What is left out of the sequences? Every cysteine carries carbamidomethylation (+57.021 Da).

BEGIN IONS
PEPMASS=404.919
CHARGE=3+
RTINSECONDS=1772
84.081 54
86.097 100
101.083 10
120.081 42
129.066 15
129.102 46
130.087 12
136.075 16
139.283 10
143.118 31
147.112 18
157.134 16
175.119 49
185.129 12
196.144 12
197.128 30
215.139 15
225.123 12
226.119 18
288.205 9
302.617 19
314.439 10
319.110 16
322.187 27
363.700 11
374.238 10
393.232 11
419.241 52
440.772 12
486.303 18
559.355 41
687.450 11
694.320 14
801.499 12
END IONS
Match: QLGINKGTLIR - very strong
Monoisotopic mass: 1211.7350 Da
Share of listed intensity explained: 39%
Backbone bonds with an ion: 6 of 10
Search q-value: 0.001
Protein's organism: Aspergillus brasiliensis
Observed mass: 1211.735 Da
What each peak is:
ion	m/z
Imm-K-NH3	84.08
Imm-L/I	86.10
y1	175.12
b2-NH3	225.12
y2	288.21
y9²⁺	486.30
y5	559.36
y6	687.45
y7	801.50

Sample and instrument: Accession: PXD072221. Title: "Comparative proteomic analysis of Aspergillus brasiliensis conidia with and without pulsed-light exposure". In terms of species, the sample is from Aspergillus brasiliensis CBS 101740. Conditions of this sample: strain: CBS 101740; material: conidia; treatment: pulsed light; dose: 1.24 J/cm2. Protease for the digest: trypsin. Measurements were performed with Q Exactive HF as the instrument.